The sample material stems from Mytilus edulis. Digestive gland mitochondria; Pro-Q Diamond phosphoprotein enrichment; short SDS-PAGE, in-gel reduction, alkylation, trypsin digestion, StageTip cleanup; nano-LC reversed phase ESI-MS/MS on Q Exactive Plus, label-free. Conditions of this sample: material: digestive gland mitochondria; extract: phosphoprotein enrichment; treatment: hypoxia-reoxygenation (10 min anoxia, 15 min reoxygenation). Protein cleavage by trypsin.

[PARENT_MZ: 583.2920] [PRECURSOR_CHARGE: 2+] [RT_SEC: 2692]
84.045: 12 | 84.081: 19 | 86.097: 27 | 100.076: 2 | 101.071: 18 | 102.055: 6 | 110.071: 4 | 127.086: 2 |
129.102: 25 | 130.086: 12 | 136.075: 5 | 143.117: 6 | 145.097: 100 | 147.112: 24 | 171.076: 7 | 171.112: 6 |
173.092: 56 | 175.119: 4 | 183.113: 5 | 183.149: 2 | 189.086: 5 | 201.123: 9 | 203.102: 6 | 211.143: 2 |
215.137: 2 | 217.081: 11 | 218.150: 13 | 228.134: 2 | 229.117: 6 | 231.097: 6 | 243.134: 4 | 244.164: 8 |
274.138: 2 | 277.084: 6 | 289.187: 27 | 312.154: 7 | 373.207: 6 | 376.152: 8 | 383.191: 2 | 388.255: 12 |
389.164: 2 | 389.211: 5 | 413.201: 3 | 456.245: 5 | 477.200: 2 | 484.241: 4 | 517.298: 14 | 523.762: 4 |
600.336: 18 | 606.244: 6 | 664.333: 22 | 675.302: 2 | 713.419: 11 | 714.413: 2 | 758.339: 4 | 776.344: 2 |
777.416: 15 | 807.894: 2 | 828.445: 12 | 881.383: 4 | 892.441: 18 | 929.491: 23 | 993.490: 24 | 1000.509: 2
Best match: TATDLM[+15.9949]EVAAK
P(correct): 0.99
Modified residues: oxidation on M6
Elemental formula: C48H84N12O19S
Calculated monoisotopic mass: 1164.5696 Da
Intensity explained: 82%
Bonds covered: 9 of 10
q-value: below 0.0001
Order not fixed by the main ion series: T1-A2
Explained peaks: 147.112 y1+, 218.150 y2+, 289.187 y3+, 388.255 y4+, 517.298 y5+, 664.333 y6+, 777.416 y7+, 389.211 y7++, 892.441 y8+, 993.490 y9+, 173.092 b2+, 274.138 b3+, 389.164 b4+, 129.102 y1-H2O+, 130.086 y1-NH3+, 201.123 y2-NH3+, 600.336 y6-CH4SO+, 713.419 y7-CH4SO+, 828.445 y8-CH4SO+, 929.491 y9-CH4SO+, 523.762 y10-H2O++, 484.241 b5-H2O+, 145.097 a2+, 143.117 internal VA-CO, 171.112 internal VA, 189.086 internal TD-CO, 217.081 internal TD, 229.117 internal DL, 277.084 internal M[+15.9949]E, 376.152 internal DLM[+15.9949], 477.200 internal TDLM[+15.9949], 84.045 E-H2O immonium, 84.081 K-NH3 immonium, 86.097 L/I immonium, 102.055 E immonium